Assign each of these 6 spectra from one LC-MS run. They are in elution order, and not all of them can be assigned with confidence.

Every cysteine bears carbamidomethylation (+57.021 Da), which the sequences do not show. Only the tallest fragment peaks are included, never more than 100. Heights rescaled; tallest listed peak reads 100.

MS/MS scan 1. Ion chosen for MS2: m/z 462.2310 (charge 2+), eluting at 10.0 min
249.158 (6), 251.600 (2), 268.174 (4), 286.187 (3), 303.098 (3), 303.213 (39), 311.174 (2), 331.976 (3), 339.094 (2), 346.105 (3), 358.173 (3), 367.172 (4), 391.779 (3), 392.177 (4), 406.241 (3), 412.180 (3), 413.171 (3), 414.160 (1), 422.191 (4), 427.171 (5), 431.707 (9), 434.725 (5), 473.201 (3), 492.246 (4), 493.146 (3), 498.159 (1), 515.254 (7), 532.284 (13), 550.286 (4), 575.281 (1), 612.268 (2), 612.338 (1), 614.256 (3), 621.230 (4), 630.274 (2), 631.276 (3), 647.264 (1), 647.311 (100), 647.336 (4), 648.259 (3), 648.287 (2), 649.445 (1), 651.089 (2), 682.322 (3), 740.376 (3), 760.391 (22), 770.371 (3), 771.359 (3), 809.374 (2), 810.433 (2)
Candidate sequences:
- YIDNDKR | 95%
Backbone bonds with an ion: 4 of 6
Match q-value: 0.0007
Protein: Uncharacterized protein (CCNA_01929, A0A0H3C938)
Residues: 98-104
Peptide ends: one end was not made by the enzyme
Order not fixed by the main ion series: N4-D5, K6-R7
Matched peaks:
- y2, 303.213
- y4, 532.284
- y5, 647.311
- y6, 760.391
- b3, 392.177
- y2-NH3, 286.187
- y4-NH3, 515.254
- y5-NH3, 630.274
- a2, 249.158
- int(NDK), 358.173

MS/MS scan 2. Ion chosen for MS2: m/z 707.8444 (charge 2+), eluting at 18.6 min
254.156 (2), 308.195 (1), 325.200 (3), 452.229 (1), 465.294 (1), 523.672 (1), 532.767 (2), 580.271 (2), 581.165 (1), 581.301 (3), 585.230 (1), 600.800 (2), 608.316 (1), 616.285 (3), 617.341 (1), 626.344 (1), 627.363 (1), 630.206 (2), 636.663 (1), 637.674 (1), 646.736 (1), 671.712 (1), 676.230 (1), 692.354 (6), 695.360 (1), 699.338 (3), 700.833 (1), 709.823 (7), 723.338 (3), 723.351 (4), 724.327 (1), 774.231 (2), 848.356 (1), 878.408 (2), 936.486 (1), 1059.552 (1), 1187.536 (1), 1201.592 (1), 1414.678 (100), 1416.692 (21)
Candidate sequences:
- APRPDAN[+0.9840]ANFGQR | 60%
Matched peaks:
- y6, 692.354
- y8, 878.408
- b3, 325.200
- b6, 608.316
- b7, 723.338
- p-NH3 2+, 699.338
- p, 1414.678

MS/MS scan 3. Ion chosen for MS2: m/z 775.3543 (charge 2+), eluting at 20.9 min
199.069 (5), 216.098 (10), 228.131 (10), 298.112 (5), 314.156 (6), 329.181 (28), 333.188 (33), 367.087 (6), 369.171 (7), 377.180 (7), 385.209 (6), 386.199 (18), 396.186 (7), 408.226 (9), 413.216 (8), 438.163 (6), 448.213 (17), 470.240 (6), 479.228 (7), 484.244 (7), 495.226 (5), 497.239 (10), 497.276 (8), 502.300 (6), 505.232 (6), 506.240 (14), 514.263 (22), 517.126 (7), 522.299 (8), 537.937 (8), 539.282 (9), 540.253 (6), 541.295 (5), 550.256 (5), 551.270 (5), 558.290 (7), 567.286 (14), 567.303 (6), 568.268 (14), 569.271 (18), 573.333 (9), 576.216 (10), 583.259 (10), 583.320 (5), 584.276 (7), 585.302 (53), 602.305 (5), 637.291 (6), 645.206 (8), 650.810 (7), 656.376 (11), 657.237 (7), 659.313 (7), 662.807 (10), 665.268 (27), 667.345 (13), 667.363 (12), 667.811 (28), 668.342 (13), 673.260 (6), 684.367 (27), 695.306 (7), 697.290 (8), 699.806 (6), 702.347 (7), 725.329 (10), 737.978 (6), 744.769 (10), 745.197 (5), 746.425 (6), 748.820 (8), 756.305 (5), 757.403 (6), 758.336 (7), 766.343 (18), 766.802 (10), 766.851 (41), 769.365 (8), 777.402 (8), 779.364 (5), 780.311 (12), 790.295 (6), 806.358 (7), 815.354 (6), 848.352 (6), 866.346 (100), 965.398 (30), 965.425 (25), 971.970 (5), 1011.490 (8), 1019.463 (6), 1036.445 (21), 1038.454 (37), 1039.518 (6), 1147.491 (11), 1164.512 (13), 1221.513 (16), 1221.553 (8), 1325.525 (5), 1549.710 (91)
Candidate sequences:
- TNLGQAVSNCGN[+0.9840]GTR | 99%
Backbone bonds with an ion: 10 of 14
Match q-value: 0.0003
Protein: TonB-dependent receptor (CCNA_02895, A0A0H3CBQ7)
Residues: 257-271
Order not fixed by the main ion series: T1-N2, S8-N9, G13-R15
Matched peaks:
- y3, 333.188
- y4, 448.213
- y5, 505.232
- y6, 665.268
- y8, 866.346
- y9, 965.398
- y10, 1036.445
- y11, 1164.512
- y12, 1221.513
- y13 2+, 667.811
- b2, 216.098
- b3, 329.181
- b4, 386.199
- b5, 514.263
- b6, 585.302
- b7, 684.367
- y11-NH3, 1147.491
- b2-NH3, 199.069
- b4-NH3, 369.171
- b5-NH3, 497.239
- b6-H2O, 567.286
- b6-NH3, 568.268
- b7-NH3, 667.345
- a7, 656.376
- p-H2O 2+, 766.343
- p-NH3 2+, 766.851
- p, 1549.710
- int(NLGQ), 413.216

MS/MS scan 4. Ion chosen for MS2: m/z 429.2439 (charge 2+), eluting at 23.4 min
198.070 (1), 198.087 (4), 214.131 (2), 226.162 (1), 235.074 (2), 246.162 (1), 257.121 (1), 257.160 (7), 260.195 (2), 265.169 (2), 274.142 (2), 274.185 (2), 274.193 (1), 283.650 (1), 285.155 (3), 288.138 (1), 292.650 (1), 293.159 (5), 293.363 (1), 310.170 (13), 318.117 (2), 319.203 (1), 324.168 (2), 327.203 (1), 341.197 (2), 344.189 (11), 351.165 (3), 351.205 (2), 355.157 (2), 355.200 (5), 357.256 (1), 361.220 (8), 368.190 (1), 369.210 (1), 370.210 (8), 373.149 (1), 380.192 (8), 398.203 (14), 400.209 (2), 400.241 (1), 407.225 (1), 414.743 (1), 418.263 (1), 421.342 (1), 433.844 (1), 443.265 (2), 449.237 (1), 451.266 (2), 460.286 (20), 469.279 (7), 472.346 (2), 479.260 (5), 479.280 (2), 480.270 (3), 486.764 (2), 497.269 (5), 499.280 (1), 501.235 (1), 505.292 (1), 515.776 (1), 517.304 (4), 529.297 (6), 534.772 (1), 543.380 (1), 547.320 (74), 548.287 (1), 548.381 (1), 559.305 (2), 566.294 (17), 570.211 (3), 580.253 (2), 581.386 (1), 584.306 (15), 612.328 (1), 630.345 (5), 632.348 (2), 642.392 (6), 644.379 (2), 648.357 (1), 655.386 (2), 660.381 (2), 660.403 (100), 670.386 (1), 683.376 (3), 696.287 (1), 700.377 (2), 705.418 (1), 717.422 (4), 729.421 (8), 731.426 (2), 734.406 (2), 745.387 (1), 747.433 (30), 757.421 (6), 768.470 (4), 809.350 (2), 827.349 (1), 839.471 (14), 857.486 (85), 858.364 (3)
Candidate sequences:
- QS[-18.0106]LSVSVR | 75%
Matched peaks:
- y2, 274.185
- y3, 361.220
- y4, 460.286
- y5, 547.320
- y6, 660.403
- y7, 729.421
- b2, 198.087
- b4, 398.203
- b5, 497.269
- b6, 584.306
- b7, 683.376
- y2-NH3, 257.160
- y3-NH3, 344.189
- y4-NH3, 443.265
- y6-H2O, 642.392
- b3-H2O, 293.159
- b4-H2O, 380.192
- b5-H2O, 479.260
- b6-H2O, 566.294
- a4, 370.210
- a5, 469.279
- p, 857.486
- int(SVS), 274.142
- int(S[-18.0106]LSV), 369.210

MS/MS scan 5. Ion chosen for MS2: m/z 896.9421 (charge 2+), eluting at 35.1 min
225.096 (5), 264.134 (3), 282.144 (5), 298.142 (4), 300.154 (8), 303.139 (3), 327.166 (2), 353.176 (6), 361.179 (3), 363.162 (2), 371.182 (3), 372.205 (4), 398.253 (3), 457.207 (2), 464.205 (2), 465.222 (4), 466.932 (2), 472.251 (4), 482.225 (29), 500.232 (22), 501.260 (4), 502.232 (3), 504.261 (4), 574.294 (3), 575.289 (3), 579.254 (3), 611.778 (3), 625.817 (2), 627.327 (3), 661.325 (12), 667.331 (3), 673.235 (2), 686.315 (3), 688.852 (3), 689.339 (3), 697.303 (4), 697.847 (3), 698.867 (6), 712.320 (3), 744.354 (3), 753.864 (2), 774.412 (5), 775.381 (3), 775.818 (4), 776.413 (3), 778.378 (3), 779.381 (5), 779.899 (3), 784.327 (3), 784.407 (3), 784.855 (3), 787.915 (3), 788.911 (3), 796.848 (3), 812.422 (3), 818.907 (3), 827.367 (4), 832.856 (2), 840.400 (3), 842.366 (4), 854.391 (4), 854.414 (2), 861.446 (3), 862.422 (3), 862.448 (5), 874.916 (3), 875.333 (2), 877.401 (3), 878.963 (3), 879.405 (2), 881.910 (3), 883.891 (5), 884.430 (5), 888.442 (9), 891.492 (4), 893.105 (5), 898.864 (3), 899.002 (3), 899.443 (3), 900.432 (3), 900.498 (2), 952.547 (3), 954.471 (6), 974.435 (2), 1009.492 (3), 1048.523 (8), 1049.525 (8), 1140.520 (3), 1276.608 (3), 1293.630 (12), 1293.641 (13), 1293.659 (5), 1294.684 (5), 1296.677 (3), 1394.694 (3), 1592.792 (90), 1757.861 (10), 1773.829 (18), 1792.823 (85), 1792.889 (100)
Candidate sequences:
- AEPTTPFTSSLSAEAGAR | 99%
Backbone bonds with an ion: 9 of 17
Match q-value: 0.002
Protein: Vitamin B12 receptor (CCNA_01826, A0A0H3C7I0)
Residues: 169-186
Peptide ends: one end was not made by the enzyme
Order not fixed by the main ion series: A1-E2, P6-F7, T8-S9, A13-R18
Matched peaks:
- y6, 574.294
- y7, 661.325
- y8, 774.412
- y9, 861.446
- y11, 1049.525
- y13, 1293.641
- y14, 1394.694
- y14 2+, 697.847
- y16, 1592.792
- b3, 298.142
- b5, 500.232
- b7, 744.354
- y13-NH3, 1276.608
- y14-H2O 2+, 688.852
- y14-NH3 2+, 689.339
- b5-H2O, 482.225
- int(PTT-H2O), 282.144
- int(PTT), 300.154

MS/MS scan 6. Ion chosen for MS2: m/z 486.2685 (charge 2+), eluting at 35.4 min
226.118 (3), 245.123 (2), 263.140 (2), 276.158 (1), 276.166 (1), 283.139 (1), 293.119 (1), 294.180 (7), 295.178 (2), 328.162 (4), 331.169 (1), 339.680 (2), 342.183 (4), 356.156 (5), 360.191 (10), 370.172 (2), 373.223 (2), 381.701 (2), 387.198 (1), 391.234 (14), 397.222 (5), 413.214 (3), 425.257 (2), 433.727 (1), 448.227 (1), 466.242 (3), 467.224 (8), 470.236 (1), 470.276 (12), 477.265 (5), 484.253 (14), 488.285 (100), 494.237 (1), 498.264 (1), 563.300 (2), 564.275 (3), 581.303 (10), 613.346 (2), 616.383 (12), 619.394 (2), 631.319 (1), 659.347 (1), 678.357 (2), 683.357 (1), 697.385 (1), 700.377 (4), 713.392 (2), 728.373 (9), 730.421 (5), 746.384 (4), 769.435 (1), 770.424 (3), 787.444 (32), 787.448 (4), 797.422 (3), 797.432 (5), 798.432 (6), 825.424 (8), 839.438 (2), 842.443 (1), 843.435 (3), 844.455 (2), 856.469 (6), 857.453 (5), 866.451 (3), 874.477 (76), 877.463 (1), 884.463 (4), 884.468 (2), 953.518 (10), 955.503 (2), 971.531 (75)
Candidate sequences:
- PSGNKPPFK | 99%
Backbone bonds with an ion: 8 of 8
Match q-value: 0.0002
Protein: Stomatin/prohibitin-related protein (CCNA_02619, A0A0H3CA87)
Residues: 9-17
Peptide ends: one end was not made by the enzyme
Order not fixed by the main ion series: none
Matched peaks:
- y2, 294.180
- y3, 391.234
- y4, 488.285
- y5, 616.383
- y6, 730.421
- y7, 787.448
- y8, 874.477
- b4, 356.156
- b5, 484.253
- b6, 581.303
- b7, 678.357
- b7 2+, 339.680
- b8, 825.424
- b8 2+, 413.214
- y3-H2O, 373.223
- y4-H2O, 470.276
- y6-NH3, 713.392
- y7-NH3, 770.424
- y8-H2O, 856.469
- y8-NH3, 857.453
- b5-H2O, 466.242
- b5-NH3, 467.224
- b6-H2O, 563.300
- b6-NH3, 564.275
- b7-NH3 2+, 331.169
- a4, 328.162
- a8, 797.432
- p-H2O 2+, 477.265
- p, 971.531
- int(PPF), 342.183
- int(SGNK), 387.198
- int(GNKP), 397.222

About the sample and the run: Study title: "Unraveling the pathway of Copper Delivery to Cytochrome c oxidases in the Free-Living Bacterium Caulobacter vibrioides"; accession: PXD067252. The sample was sourced from Caulobacter vibrioides NA1000. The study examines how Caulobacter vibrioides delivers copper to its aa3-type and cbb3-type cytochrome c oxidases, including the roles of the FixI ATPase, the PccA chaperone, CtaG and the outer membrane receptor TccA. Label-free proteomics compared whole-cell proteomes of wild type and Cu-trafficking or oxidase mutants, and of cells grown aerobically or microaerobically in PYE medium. The sample: strain: NA1000; material: whole cells. Proteins were subjected to digestion with trypsin. The instrument was timsTOF Pro.